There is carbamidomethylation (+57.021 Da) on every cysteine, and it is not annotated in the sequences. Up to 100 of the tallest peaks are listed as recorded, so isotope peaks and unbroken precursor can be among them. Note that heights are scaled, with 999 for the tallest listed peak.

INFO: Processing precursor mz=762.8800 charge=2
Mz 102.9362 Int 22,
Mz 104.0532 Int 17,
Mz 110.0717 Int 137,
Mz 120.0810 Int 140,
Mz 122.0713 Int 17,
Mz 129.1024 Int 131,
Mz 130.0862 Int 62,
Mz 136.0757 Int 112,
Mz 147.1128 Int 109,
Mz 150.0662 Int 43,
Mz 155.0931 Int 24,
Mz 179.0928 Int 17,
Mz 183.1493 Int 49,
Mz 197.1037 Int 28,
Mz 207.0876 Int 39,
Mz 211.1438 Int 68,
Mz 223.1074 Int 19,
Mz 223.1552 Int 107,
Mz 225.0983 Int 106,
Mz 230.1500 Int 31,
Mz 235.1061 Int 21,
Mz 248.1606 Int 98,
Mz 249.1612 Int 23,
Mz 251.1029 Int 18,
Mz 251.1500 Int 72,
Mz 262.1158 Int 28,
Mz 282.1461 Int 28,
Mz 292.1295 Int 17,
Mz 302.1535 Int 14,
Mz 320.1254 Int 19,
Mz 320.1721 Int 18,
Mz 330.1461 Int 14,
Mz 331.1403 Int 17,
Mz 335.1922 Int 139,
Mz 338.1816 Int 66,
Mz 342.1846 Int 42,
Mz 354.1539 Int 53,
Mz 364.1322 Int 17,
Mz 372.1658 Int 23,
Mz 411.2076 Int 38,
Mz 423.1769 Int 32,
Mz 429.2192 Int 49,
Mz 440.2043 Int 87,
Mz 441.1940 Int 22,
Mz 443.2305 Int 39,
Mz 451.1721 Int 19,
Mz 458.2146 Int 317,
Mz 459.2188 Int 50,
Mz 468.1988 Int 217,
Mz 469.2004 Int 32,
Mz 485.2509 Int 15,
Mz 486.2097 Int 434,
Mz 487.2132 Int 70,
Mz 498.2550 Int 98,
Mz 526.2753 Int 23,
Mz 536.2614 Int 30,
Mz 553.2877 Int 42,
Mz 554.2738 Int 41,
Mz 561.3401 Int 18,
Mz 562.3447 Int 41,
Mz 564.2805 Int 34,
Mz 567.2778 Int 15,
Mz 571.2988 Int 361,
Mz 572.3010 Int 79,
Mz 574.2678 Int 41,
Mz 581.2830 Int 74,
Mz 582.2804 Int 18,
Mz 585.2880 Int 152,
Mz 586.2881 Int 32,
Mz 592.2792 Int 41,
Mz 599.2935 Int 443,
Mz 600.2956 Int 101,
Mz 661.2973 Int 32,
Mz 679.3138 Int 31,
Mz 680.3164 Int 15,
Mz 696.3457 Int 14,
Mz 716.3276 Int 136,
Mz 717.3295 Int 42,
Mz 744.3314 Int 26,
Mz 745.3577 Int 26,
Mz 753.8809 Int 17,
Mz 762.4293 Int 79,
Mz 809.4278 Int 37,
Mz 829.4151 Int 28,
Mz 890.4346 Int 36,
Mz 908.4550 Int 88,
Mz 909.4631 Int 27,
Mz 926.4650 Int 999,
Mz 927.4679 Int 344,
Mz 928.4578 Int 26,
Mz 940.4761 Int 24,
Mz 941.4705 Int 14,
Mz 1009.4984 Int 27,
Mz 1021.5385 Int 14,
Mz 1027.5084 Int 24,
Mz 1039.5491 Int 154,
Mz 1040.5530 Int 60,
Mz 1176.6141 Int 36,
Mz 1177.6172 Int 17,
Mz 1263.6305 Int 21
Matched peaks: y_1 147.1128, y_2 248.1606, y_3 335.1922, y_4 498.2550, y_5 585.2880, y_6 716.3276, y_7 829.4151, y_8 926.4650, y_9 1039.5491, y_10 1176.6141, y_11 1263.6305, b_3 262.1158, b_5 486.2097, b_6 599.2935, b_7 696.3457, b_8 809.4278, b_9 940.4761, b_10 1027.5084, y_1-18 129.1024, y_1-17 130.0862, y_2-18 230.1500, y_5-18 567.2778, y_8-18 908.4550, y_9-18 1021.5385, b_4-18 331.1403, b_5-18 468.1988, b_6-18 581.2830, b_10-18 1009.4984, a_5 458.2146, a_6 571.2988, p-18(2+) 753.8809, internal-IP-28 183.1493, internal-SH-28 197.1037, internal-SH-18 207.0876, internal-IP 211.1438, internal-SY-28 223.1074, internal-HI-28 223.1552, internal-SH 225.0983, internal-FS 235.1061, internal-SY 251.1029, internal-HI 251.1500, internal-GFS 292.1295, internal-SHI-18 320.1721, internal-SHI 338.1816, internal-PIM 342.1846, internal-FSH-18 354.1539, internal-FSH 372.1658, internal-PIMS 429.2192, internal-FSHI 485.2509, internal-PIMSY 592.2792, internal-PIMSYS 679.3138, imm. M 104.0532, imm. H 110.0717, imm. F 120.0810, imm. Y 136.0757, y_2 isotope 249.1612, a_5 isotope 459.2188, b_5-18 isotope 469.2004, b_5 isotope 487.2132, a_6 isotope 572.3010, y_5 isotope 586.2881, b_6 isotope 600.2956, internal-PIMSYS isotope 680.3164, y_6 isotope 717.3295, y_8-18 isotope 909.4631, y_8 isotope 927.4679, y_9 isotope 1040.5530, y_10 isotope 1177.6172
Potential peptides:
1. GGFSHIPIMSYSTK, almost certain
Calculated mass: 1523.7442 Da
Explained intensity: 87%
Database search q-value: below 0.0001
Stretches of unproven order: G1-F3

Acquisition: Origin (species): Helicobacter cinaedi CCUG 18818 = ATCC BAA-847. Conditions of this sample: strain: ATCC BAA-847. Proteolysis was carried out with trypsin. Acquired on Q Exactive HF.